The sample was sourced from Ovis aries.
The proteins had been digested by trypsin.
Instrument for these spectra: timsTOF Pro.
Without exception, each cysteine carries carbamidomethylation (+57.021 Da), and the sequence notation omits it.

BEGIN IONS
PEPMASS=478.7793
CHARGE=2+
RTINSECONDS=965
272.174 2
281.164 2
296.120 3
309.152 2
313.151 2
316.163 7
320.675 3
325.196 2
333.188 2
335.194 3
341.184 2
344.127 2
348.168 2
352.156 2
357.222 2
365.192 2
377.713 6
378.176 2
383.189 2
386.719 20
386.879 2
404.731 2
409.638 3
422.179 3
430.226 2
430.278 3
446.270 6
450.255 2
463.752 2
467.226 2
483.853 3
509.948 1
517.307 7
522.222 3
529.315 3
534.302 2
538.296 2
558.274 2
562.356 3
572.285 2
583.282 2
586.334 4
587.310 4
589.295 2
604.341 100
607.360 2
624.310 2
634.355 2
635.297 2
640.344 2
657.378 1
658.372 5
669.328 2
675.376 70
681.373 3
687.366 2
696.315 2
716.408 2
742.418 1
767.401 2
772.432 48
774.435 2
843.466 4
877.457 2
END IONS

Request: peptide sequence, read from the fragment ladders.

Given a precursor m/z of 478.7793 and a charge of 2+, the neutral mass equals 955.544 Da.

Stepping through the y ions from the C-terminus, beginning from water plus a proton (19.018):
y(n) 333.188: +314.170 = tentatively K + W, order unknown
y(n) 446.270: +113.082 = L/I
y(n) 517.307: +71.037 = A
y(n) 604.341: +87.034 = S
y(n) 675.376: +71.035 = A
y(n) 772.432: +97.056 = P
y(n) 843.466: +71.034 = A
What is left from the last y ion to MH+: 113.09 = L/I

So far the sequence reads LAPASAL[314.170], with masses in place of the unread parts. I and L are not distinguished.

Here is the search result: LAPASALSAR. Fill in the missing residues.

314.170: SAR, 314.170 by calculation
The peptide's calculated mass is 955.545 Da.

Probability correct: 99%
Peak annotations:
- y(6), 604.341
- y(7), 675.376
- y(8), 772.432
- y(8)^2+, 386.719
- y(5), 517.307
- y(3)-NH3, 316.163
- y(8)-H2O^2+, 377.713
- y(4), 446.270
- y(9), 843.466
- y(6)-H2O, 586.334
- y(6)-NH3, 587.310
- y(3), 333.188
- y(7)-H2O, 657.378